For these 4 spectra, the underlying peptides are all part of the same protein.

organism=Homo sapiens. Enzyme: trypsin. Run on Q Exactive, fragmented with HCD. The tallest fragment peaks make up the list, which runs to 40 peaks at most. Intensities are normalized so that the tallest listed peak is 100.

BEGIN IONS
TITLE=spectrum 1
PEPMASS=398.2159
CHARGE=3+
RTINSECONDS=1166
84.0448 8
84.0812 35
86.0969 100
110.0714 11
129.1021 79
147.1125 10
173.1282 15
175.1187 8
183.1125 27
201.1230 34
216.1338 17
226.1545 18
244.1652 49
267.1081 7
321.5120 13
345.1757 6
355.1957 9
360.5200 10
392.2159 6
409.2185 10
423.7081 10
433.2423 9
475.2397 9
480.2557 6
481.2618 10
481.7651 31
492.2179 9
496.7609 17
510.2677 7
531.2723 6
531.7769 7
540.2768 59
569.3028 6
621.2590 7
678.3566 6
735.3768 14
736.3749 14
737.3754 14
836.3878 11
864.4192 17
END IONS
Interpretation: LSKEGPAHEPK
Probability correct: 0.99
Other contenders: -
Assignments:
ion	m/z
immonium E-H2O	84.0448
immonium K-NH3	84.0812
immonium L/I	86.0969
immonium H	110.0714
y1-H2O	129.1021
y1	147.1125
a2	173.1282
b2-H2O	183.1125
b2	201.1230
int(SK)	216.1338
y2-H2O	226.1545
y2	244.1652
int(HE)	267.1081
int(SKE)	345.1757
y3-H2O	355.1957
y10^3+	360.5200
precursor-H2O^3+	392.2159
y8-H2O^2+	423.7081
b9^2+	475.2397
y9^2+	496.7609
y4	510.2677
y10-H2O^2+	531.2723
y10-H2O^2+ isotope	531.7769
y10^2+	540.2768
y6	678.3566
y7	735.3768
y8	864.4192

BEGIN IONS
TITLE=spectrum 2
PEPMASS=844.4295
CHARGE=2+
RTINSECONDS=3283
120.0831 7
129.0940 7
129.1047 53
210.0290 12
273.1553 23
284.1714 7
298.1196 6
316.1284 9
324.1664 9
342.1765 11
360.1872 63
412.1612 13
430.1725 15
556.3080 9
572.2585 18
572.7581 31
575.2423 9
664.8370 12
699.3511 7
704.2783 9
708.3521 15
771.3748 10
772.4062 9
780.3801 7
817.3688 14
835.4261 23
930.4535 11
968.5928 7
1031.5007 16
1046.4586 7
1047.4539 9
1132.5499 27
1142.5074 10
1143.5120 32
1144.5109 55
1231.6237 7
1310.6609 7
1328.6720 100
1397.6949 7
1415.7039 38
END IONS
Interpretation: SGKSPVTTLLEC(+57.02)MHK
Probability correct: 0.99
Other contenders: -
Assignments:
ion	m/z
b3	273.1553
y2	284.1714
b4-H2O	342.1765
b4	360.1872
b6	556.3080
y4	575.2423
y11^2+	664.8370
y12-H2O^2+	699.3511
y5	704.2783
y12^2+	708.3521
b14^2+	771.3748
y13^2+	772.4062
y6	817.3688
precursor-H2O^2+	835.4261
y7	930.4535
y8	1031.5007
y9	1132.5499
y10	1231.6237
y11-H2O	1310.6609
y11	1328.6720
y12-H2O	1397.6949
y12	1415.7039

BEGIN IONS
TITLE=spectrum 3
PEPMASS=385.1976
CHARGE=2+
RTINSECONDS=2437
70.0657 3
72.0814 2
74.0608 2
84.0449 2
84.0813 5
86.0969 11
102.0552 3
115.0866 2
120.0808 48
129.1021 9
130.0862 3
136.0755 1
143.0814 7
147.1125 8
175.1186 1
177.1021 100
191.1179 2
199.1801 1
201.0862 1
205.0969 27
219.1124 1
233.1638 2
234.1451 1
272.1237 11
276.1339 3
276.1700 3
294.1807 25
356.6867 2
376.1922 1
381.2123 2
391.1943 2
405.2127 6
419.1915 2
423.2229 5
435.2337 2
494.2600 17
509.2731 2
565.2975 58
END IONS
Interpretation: GFAAEFK
Probability correct: 0.99
Other contenders: -
Assignments:
ion	m/z
immonium E-H2O	84.0449
immonium K-NH3	84.0813
immonium E	102.0552
int(AA-CO)	115.0866
immonium F	120.0808
y1-H2O	129.1021
y1-NH3	130.0862
int(AA)	143.0814
y1	147.1125
a2	177.1021
int(FA-CO)	191.1179
int(AE)	201.0862
b2	205.0969
int(FA)	219.1124
int(AAE)	272.1237
b3	276.1339
y2-H2O	276.1700
y2	294.1807
y6^2+	356.6867
precursor-H2O^2+	376.1922
y3-H2O	405.2127
int(FAAE)	419.1915
y3	423.2229
y4	494.2600
y5	565.2975

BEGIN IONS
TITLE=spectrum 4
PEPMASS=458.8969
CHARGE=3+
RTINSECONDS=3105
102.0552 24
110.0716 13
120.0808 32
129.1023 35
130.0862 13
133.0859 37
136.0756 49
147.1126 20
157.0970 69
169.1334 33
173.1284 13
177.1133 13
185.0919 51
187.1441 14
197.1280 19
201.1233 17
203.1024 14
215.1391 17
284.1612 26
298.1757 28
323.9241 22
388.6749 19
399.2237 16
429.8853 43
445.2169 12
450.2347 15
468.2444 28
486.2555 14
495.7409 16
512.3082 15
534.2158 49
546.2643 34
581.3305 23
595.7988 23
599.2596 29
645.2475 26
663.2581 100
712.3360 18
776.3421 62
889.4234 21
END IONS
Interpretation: SPVTTLLECM(+15.99)HK
Probability correct: 0.85
Other contenders: SPVTTLLECMH(+15.99)K, probability 0.10
The doubt is over which residue is modified.
Assignments (top candidate):
ion	m/z
immonium E	102.0552
immonium H	110.0716
y1-H2O	129.1023
y1-NH3	130.0862
y1	147.1126
a2	157.0970
int(PV-CO)	169.1334
int(VT-CO)	173.1284
b2	185.0919
int(TL-CO)	187.1441
int(PV)	197.1280
int(VT)	201.1233
int(TT)	203.1024
int(TL)	215.1391
b3	284.1612
int(PVT)	298.1757
y6^2+	388.6749
int(PVTT)	399.2237
y11^3+	429.8853
y7^2+	445.2169
b5-H2O	468.2444
b5	486.2555
y8^2+	495.7409
int(PVTTL)	512.3082
y4	534.2158
y9^2+	546.2643
b6-H2O	581.3305
y10^2+	595.7988
y5-CH4SO	599.2596
y5-H2O	645.2475
y5	663.2581
y6	776.3421
y7	889.4234

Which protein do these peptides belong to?
Double-stranded RNA-specific adenosine deaminase (ADAR, P55265).

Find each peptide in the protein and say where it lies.
SGKSPVTTLLECMHK (611-625), SPVTTLLECMHK (614-625), LSKEGPAHEPK (635-645), GFAAEFK (739-745).

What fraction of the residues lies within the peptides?
That is 33 of 1226 residues, so 3%.